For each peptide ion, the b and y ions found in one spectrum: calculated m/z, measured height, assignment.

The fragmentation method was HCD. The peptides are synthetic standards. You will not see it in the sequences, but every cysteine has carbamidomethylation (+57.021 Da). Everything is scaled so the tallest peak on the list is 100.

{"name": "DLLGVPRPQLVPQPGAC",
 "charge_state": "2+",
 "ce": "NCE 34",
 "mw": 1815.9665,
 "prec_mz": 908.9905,
 "peakList": [
  {"mz": 179.048, "intensity": 15, "assignment": "y1"},
  {"mz": 229.118, "intensity": 6, "assignment": "b2"},
  {"mz": 250.086, "intensity": 11, "assignment": "y2"},
  {"mz": 307.107, "intensity": 5, "assignment": "y3"},
  {"mz": 342.202, "intensity": 3, "assignment": "b3"},
  {"mz": 399.224, "intensity": 8, "assignment": "b4"},
  {"mz": 404.160, "intensity": 100, "assignment": "y4"},
  {"mz": 498.292, "intensity": 1, "assignment": "b5"},
  {"mz": 629.271, "intensity": 15, "assignment": "y6"},
  {"mz": 728.340, "intensity": 1, "assignment": "y7"},
  {"mz": 751.446, "intensity": 2, "assignment": "b7"},
  {"mz": 1089.641, "intensity": 3, "assignment": "b10"},
  {"mz": 1188.710, "intensity": 20, "assignment": "b11"},
  {"mz": 1319.689, "intensity": 7, "assignment": "y12"},
  {"mz": 1413.821, "intensity": 9, "assignment": "b13"}
]}

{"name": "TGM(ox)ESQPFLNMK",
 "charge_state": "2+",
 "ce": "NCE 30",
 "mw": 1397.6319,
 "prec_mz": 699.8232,
 "peakList": [
  {"mz": 147.113, "intensity": 10, "assignment": "y1"},
  {"mz": 159.076, "intensity": 4, "assignment": "b2"},
  {"mz": 278.153, "intensity": 11, "assignment": "y2"},
  {"mz": 306.112, "intensity": 13, "assignment": "b3"},
  {"mz": 392.196, "intensity": 26, "assignment": "y3"},
  {"mz": 435.154, "intensity": 11, "assignment": "b4"},
  {"mz": 505.280, "intensity": 16, "assignment": "y4"},
  {"mz": 620.789, "intensity": 3, "assignment": "y10(2+)"},
  {"mz": 650.245, "intensity": 8, "assignment": "b6"},
  {"mz": 652.349, "intensity": 3, "assignment": "y5"},
  {"mz": 749.401, "intensity": 100, "assignment": "y6"},
  {"mz": 877.460, "intensity": 9, "assignment": "y7"},
  {"mz": 964.492, "intensity": 32, "assignment": "y8"},
  {"mz": 1093.535, "intensity": 23, "assignment": "y9"}
]}

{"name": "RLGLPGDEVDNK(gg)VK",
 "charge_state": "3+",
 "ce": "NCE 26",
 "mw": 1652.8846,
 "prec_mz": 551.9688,
 "peakList": [
  {"mz": 147.113, "intensity": 14, "assignment": "y1"},
  {"mz": 246.181, "intensity": 12, "assignment": "y2"},
  {"mz": 269.179, "intensity": 2, "assignment": "b5(2+)"},
  {"mz": 270.192, "intensity": 2, "assignment": "b2"},
  {"mz": 297.690, "intensity": 1, "assignment": "b6(2+)"},
  {"mz": 301.685, "intensity": 2, "assignment": "y4(2+)"},
  {"mz": 327.214, "intensity": 3, "assignment": "b3"},
  {"mz": 355.203, "intensity": 7, "assignment": "b7(2+)"},
  {"mz": 359.198, "intensity": 5, "assignment": "y5(2+)"},
  {"mz": 408.732, "intensity": 15, "assignment": "y6(2+)"},
  {"mz": 419.725, "intensity": 14, "assignment": "b8(2+)"},
  {"mz": 440.298, "intensity": 98, "assignment": "b4"},
  {"mz": 469.259, "intensity": 5, "assignment": "b9(2+)"},
  {"mz": 473.254, "intensity": 3, "assignment": "y7(2+)"},
  {"mz": 488.319, "intensity": 9, "assignment": "y3"},
  {"mz": 526.772, "intensity": 2, "assignment": "b10(2+)"},
  {"mz": 530.767, "intensity": 3, "assignment": "y8(2+)"},
  {"mz": 594.372, "intensity": 18, "assignment": "b6"},
  {"mz": 602.362, "intensity": 25, "assignment": "y4"},
  {"mz": 607.804, "intensity": 19, "assignment": "y10(2+)"},
  {"mz": 704.863, "intensity": 8, "assignment": "b12(2+)"},
  {"mz": 709.399, "intensity": 45, "assignment": "b7"},
  {"mz": 717.389, "intensity": 100, "assignment": "y5"},
  {"mz": 754.397, "intensity": 5, "assignment": "b13(2+)"},
  {"mz": 816.457, "intensity": 30, "assignment": "y6"},
  {"mz": 838.442, "intensity": 80, "assignment": "b8"},
  {"mz": 937.510, "intensity": 6, "assignment": "b9"},
  {"mz": 945.500, "intensity": 7, "assignment": "y7"},
  {"mz": 1052.537, "intensity": 4, "assignment": "b10"},
  {"mz": 1060.527, "intensity": 2, "assignment": "y8"},
  {"mz": 1117.548, "intensity": 4, "assignment": "y9"},
  {"mz": 1166.580, "intensity": 1, "assignment": "b11"}
]}

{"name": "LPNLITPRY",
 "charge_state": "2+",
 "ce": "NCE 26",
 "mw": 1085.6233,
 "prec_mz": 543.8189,
 "peakList": [
  {"mz": 182.081, "intensity": 2, "assignment": "y1"},
  {"mz": 211.144, "intensity": 8, "assignment": "b2"},
  {"mz": 325.187, "intensity": 15, "assignment": "b3"},
  {"mz": 435.235, "intensity": 8, "assignment": "y3"},
  {"mz": 438.271, "intensity": 16, "assignment": "b4"},
  {"mz": 438.751, "intensity": 3, "assignment": "y7(2+)"},
  {"mz": 487.277, "intensity": 100, "assignment": "y8(2+)"},
  {"mz": 536.283, "intensity": 33, "assignment": "y4"},
  {"mz": 551.355, "intensity": 7, "assignment": "b5"},
  {"mz": 649.367, "intensity": 39, "assignment": "y5"},
  {"mz": 652.403, "intensity": 2, "assignment": "b6"},
  {"mz": 762.451, "intensity": 14, "assignment": "y6"},
  {"mz": 876.494, "intensity": 28, "assignment": "y7"},
  {"mz": 973.547, "intensity": 6, "assignment": "y8"}
]}